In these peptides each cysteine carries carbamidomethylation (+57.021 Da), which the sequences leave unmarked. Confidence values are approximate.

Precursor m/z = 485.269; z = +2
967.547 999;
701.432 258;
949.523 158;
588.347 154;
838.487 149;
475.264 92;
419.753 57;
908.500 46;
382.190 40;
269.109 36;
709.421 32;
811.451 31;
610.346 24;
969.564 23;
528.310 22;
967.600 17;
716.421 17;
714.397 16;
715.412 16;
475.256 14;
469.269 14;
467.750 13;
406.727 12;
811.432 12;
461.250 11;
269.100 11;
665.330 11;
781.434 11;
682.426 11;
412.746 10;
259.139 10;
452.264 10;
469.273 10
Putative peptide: MHLLSNVR (firm)
Modifications: none; Calculated monoisotopic mass: 968.5226 Da; Matched intensity: 33%; Bond coverage: 4 of 7; Precursor neutral mass: 968.523 Da; Order taken from the database: S5-R8
Peaks accounted for:
967.547 999 "?";
701.432 258 "y_6";
949.523 158 "?";
588.347 154 "y_5";
838.487 149 "y_7";
475.264 92 "y_4";
419.753 57 "y_7^2";
908.500 46 "?";
382.190 40 "b_3";
269.109 36 "b_2";
709.421 32 "?";
811.451 31 "?";
610.346 24 "?";
969.564 23 "?";
528.310 22 "?";
967.600 17 "?";
716.421 17 "?";
714.397 16 "?";
715.412 16 "?";
475.256 14 "?";
469.269 14 "?";
467.750 13 "?";
406.727 12 "?";
811.432 12 "?";
461.250 11 "?";
269.100 11 "?";
665.330 11 "?";
781.434 11 "?";
682.426 11 "?";
412.746 10 "?";
259.139 10 "?";
452.264 10 "?";
469.273 10 "?"

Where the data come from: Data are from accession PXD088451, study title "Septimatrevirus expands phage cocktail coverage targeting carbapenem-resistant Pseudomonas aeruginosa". Proteins were proteolysed with trypsin. Spectra were acquired on timsTOF HT.